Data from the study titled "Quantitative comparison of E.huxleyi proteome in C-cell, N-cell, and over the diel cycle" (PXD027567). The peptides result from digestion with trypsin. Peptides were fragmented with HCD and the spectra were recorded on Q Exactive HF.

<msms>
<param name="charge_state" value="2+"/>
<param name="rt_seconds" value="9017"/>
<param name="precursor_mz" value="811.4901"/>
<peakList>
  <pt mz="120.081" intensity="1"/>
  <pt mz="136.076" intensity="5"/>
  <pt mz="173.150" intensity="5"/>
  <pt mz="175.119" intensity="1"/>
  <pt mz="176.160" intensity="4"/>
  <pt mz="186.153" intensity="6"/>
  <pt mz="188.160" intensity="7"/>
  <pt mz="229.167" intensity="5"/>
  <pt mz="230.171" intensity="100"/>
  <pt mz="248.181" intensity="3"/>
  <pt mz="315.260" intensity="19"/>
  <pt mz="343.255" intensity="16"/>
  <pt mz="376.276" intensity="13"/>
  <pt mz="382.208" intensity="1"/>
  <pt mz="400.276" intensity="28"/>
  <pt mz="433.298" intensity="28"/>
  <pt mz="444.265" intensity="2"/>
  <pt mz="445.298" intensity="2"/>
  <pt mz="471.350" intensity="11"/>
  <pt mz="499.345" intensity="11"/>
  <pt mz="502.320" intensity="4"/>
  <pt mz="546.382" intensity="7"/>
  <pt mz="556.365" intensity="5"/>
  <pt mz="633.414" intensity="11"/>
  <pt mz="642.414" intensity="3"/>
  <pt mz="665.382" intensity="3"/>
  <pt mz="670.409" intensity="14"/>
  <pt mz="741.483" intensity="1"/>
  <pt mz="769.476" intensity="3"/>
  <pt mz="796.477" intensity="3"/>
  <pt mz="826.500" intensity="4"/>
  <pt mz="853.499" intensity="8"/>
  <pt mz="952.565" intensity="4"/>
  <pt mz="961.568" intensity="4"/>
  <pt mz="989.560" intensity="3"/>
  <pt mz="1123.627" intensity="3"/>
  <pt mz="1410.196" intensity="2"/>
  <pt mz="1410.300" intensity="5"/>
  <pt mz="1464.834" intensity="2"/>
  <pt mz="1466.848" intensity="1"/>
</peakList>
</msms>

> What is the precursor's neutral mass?
1620.966 Da, calculated as (m/z − 1.00728) × 2.

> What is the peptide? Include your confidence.
(tmt)-IGVGNVGYSIGK(tmt)
Estimated probability: 99%
Runners-up: none close

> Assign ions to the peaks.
{"230.17": "cleaved tag", "433.30": "y2", "400.28": "b2", "315.26": "a1", "343.26": "b1", "670.41": "b5", "376.28": "y1", "471.35": "a3", "499.35": "b3", "633.41": "y4", "853.50": "y6", "546.38": "y3", "136.08": "Imm-Y", "556.37": "b4", "826.50": "b7", "952.57": "y7", "961.57": "a8", "642.41": "a5", "1123.63": "y9", "769.48": "b6", "989.56": "b8", "796.48": "y5", "741.48": "a6"}

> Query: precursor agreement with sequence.
The calculated m/z is 811.4875, so the error is +3.2 ppm.